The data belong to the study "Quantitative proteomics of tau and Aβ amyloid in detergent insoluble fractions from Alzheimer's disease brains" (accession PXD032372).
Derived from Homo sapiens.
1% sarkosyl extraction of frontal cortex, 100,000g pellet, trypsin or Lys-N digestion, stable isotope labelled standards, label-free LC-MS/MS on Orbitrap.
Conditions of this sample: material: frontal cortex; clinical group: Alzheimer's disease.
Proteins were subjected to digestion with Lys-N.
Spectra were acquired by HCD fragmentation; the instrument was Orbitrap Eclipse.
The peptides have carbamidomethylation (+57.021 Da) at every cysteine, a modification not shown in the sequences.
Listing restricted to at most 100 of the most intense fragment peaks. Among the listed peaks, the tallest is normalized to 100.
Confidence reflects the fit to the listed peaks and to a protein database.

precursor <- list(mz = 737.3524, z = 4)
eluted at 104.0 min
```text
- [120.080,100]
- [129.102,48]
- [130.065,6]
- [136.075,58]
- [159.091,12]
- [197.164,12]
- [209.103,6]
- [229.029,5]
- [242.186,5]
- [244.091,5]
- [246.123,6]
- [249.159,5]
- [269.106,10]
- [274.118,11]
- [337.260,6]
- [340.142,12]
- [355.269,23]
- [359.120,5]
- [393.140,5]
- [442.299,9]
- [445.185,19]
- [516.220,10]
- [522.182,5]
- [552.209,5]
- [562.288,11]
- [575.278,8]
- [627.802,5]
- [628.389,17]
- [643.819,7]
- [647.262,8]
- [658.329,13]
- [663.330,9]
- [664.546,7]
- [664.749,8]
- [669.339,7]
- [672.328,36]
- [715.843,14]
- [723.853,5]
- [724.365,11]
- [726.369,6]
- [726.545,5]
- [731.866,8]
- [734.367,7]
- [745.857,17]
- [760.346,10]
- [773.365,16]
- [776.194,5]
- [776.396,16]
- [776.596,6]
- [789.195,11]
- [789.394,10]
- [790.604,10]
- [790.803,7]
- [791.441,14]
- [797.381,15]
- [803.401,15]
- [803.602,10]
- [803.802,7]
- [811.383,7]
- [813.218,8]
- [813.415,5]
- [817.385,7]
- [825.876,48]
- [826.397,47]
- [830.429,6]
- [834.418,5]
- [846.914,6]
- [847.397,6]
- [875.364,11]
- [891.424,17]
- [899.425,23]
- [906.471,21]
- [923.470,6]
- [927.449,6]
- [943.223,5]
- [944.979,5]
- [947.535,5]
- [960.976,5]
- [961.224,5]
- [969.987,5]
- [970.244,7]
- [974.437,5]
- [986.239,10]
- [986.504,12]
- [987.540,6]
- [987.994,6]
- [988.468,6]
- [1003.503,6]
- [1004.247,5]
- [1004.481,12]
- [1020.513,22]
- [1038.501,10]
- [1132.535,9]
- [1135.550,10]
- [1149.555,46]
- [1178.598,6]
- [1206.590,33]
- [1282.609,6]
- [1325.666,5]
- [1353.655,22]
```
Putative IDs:
1. KLISWYDNEFGYSNRVVDLMAHMAS [very high, 99%]
Monoisotopic mass: 2945.3840 Da; Intensity explained: 54%; Bond coverage: 18 of 24; Species: Homo sapiens; Neutral mass: 2945.380 Da; Order not fixed by the main ion series: K1-L2, N14-V16, H22-S25
Fragment ions:
120.080 → imm. F
136.075 → imm. Y
825.876 → y15++
1149.555 → b9+
672.328 → y12++
355.269 → b3+
899.425 → y16++
1020.513 → b8+
1353.655 → b11+
906.471 → b7+
445.185 → y4+
628.389 → b5+
797.381 → y14++
715.843 → y13++
791.441 → b6+
658.329 → b16+++
340.142 → internal MAH
159.091 → imm. W
875.364 → y8+
274.118 → internal SW
516.220 → y5+
269.106 → internal HM
760.346 → y7+
1132.535 → b9-NH3+
663.330 → y12-H2O++
442.299 → b4+
575.278 → b9++
647.262 → y6+
817.385 → y15-NH3++
1003.503 → b8-NH3+
209.103 → internal AH
337.260 → b3-H2O+
246.123 → internal SW-CO
244.091 → internal NE
974.437 → y9+
242.186 → b2+
359.120 → internal DNE
393.140 → internal YDN
552.209 → internal SWYD
522.182 → internal YDNE